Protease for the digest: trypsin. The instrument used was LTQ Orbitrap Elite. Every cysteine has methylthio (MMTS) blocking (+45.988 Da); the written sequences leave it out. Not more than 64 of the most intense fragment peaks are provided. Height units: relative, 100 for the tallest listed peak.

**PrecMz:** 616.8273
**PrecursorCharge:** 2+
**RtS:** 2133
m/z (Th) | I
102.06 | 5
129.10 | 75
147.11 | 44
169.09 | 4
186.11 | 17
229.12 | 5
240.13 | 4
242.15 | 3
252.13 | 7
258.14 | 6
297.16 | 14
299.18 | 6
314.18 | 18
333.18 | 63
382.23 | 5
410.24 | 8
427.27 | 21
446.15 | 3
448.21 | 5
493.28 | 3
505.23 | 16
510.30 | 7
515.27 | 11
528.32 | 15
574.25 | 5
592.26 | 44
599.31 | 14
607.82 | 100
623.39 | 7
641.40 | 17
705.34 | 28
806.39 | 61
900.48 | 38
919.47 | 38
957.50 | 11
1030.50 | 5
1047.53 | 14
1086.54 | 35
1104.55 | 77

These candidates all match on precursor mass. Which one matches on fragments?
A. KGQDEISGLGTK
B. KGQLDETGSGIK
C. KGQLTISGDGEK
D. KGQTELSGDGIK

Option C.

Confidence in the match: confident
Annotated peaks: {"imm E": 102.06, "y1-H2O": 129.10, "y1": 147.11, "int(QL)": 242.15, "b3-NH3": 297.16, "b3": 314.18, "y3": 333.18, "b4-NH3": 410.24, "b4": 427.27, "y4": 448.21, "y5": 505.23, "b5-H2O": 510.30, "y10-H2O++": 515.27, "b5": 528.32, "y6-H2O": 574.25, "y6": 592.26, "p-H2O++": 607.82, "b6-H2O": 623.39, "b6": 641.40, "y7": 705.34, "y8": 806.39, "b9": 900.48, "y9": 919.47, "b10": 957.50, "y10-NH3": 1030.50, "y10": 1047.53, "b11": 1086.54, "y11": 1104.55}